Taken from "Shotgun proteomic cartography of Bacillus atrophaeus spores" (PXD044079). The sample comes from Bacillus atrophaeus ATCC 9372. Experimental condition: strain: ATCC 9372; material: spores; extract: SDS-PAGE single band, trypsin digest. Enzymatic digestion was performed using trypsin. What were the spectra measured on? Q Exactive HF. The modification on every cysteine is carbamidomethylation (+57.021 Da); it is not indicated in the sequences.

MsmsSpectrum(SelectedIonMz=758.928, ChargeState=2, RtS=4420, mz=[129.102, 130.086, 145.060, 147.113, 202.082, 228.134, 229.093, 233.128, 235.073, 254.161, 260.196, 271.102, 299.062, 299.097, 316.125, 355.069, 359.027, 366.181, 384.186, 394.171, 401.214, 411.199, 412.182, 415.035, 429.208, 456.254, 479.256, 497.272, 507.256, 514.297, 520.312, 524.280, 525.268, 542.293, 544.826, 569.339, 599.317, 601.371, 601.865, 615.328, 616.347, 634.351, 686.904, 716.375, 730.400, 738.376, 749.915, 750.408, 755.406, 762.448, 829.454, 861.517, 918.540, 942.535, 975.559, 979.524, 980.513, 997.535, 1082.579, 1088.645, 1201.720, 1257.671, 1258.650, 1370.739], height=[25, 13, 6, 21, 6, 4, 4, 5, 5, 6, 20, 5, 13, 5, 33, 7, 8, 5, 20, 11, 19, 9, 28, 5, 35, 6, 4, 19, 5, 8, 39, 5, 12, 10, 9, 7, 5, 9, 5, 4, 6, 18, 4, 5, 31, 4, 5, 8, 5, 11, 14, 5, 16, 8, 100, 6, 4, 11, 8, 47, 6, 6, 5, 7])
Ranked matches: {"SGGNLLGGVKNPYLK": "almost certain, 99%"}
Modified residues: none
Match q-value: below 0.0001
Source protein: Aryl-phospho-beta-d-glucosidase (BATR1942_17655, A0ABN3ZHN1)
Organism: Bacillus atrophaeus
Observed mass: 1515.841 Da
Stretches of unproven order: S1-G2, P12-Y13
Peak identities:
* 129.102 = y1-H2O
* 130.086 = y1-NH3
* 145.060 = b2
* 147.113 = y1
* 202.082 = b3
* 228.134 = int NL
* 229.093 = int GGN
* 260.196 = y2
* 299.097 = b4-NH3
* 316.125 = b4
* 401.214 = a5
* 411.199 = b5-H2O
* 412.182 = b5-NH3
* 429.208 = b5
* 514.297 = a6
* 520.312 = y4
* 524.280 = b6-H2O
* 525.268 = b6-NH3
* 542.293 = b6
* 544.826 = y10^2+
* 599.317 = b7
* 601.371 = y11^2+
* 634.351 = y5
* 686.904 = y13^2+
* 738.376 = b9-NH3
* 749.915 = prec-H2O^2+
* 750.408 = prec-NH3^2+
* 755.406 = b9
* 762.448 = y6
* 861.517 = y7
* 918.540 = y8
* 975.559 = y9
* 979.524 = b11-H2O
* 980.513 = b11-NH3
* 997.535 = b11
* 1088.645 = y10
* 1201.720 = y11
* 1370.739 = b14